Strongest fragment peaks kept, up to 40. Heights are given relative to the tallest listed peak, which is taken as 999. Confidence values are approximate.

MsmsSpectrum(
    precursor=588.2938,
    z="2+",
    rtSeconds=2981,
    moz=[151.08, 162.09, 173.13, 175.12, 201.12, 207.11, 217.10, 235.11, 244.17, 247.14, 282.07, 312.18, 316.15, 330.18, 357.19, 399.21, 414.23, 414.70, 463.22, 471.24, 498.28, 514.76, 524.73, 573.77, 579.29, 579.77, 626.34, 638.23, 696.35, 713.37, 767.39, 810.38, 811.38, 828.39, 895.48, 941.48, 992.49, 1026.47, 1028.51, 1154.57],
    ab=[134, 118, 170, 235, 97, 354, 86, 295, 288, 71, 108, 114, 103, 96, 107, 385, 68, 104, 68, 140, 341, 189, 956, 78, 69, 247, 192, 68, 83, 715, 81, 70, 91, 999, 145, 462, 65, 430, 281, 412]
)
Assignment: FSLDSQVSHR (99%)
PTMs: none
Molecular formula: C50H78N16O17
Cleavages seen: 9 of 9
Observed mass: 1174.573 Da
Fragment ions: 173.13 int SL-CO, 175.12 y1, 201.12 int SL, 207.11 a2, 217.10 b2-H2O, 235.11 b2, 312.18 y2, 316.15 int SLD, 330.18 b3-H2O, 357.19 y6++, 399.21 y3, 414.70 y7++, 463.22 b4, 471.24 y8++, 498.28 y4, 514.76 y9++, 579.29 precursor-H2O++, 626.34 y5, 696.35 y6-NH3, 713.37 y6, 810.38 y7-H2O, 828.39 y7, 941.48 y8, 1028.51 y9

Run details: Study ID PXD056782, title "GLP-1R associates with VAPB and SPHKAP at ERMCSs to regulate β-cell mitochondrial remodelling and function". Origin (species): Rattus norvegicus. Sample conditions: material: beta cell line (insulinoma cells); extract: anti-FLAG co-immunoprecipitate, on-bead tryptic digest. Digestion was done with trypsin. Precursors were fragmented using HCD; instrument: Q Exactive.